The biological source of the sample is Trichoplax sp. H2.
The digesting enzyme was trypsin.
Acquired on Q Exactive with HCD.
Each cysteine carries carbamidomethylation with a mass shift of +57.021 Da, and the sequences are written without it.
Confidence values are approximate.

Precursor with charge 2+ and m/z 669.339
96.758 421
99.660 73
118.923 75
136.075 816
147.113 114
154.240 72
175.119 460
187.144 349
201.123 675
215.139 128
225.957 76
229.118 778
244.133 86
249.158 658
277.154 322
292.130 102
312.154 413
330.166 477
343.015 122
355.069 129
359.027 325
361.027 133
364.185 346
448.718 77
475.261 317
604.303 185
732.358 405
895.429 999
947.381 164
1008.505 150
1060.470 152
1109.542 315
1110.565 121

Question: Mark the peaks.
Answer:
175.119  y1+
475.261  y4+
604.303  y5+
732.358  y6+
895.429  y7+
1008.505  y8+
1109.542  y9+
229.118  b2+
330.166  b3+
312.154  b3-H2O+
201.123  a2+
187.144  int TL-CO
215.139  int TL
249.158  int LY-CO
277.154  int LY
292.130  int YQ
136.075  imm Y

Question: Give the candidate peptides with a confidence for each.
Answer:
- VETLYQETAQR 0.99

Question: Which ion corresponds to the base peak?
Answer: m/z: 895.429 | Ion: y7+ | Description: the last 7 residues (YQETAQR), charge 1+